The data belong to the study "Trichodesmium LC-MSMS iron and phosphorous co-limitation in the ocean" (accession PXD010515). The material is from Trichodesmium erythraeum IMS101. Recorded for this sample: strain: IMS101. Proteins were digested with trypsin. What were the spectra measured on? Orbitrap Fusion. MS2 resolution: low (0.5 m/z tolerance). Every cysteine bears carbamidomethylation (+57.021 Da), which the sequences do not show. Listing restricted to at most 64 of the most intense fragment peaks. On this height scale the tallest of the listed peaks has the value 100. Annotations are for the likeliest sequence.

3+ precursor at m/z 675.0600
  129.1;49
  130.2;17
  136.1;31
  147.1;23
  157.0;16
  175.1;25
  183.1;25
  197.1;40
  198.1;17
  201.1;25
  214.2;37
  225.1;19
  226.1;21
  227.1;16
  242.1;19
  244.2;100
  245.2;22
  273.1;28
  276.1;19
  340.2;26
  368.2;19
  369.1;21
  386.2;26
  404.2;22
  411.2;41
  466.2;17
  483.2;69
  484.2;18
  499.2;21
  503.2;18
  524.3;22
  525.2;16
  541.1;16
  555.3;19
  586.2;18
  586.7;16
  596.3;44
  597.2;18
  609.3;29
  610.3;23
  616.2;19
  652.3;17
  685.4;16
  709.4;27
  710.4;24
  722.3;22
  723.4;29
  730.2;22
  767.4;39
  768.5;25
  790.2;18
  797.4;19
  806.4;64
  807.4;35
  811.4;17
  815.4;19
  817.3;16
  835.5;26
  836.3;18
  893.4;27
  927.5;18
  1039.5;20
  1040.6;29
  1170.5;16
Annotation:
| m/z | ion |
|---|---|
| 129.1 | y1-H2O |
| 147.1 | y1 |
| 214.2 | a2 |
| 225.1 | b2-NH3 |
| 226.1 | y2-H2O |
| 242.1 | b2 |
| 244.2 | y2 |
| 340.2 | y3-NH3 |
| 368.2 | b4-H2O |
| 369.1 | b4-NH3 |
| 386.2 | b4 |
| 411.2 | y4-NH3 |
| 586.2 | y11++ |
| 609.3 | b6-H2O |
| 722.3 | b7-H2O |
| 723.4 | b7-NH3 |
| 767.4 | y7 |
| 768.5 | y7 13C |
| 835.5 | b8-H2O |
| 836.3 | b8-H2O 13C |
| 1039.5 | y10 |
| 1170.5 | y11 |
Rank 1: QIGSQLLIMSGKPIEAIPK (prob. 0.90)
Elemental formula: C91H159N23O26S; Precursor error: +1.7 ppm; Intensity explained: 39%; Bonds covered: 7 of 18; Protein: Deoxyribodipyrimidine photo-lyase (Tery_1113, Q116U8); Location: 68-86; Order taken from the database: Q1-I2, G3-S4, Q5-I8, S10-K12, P13-I17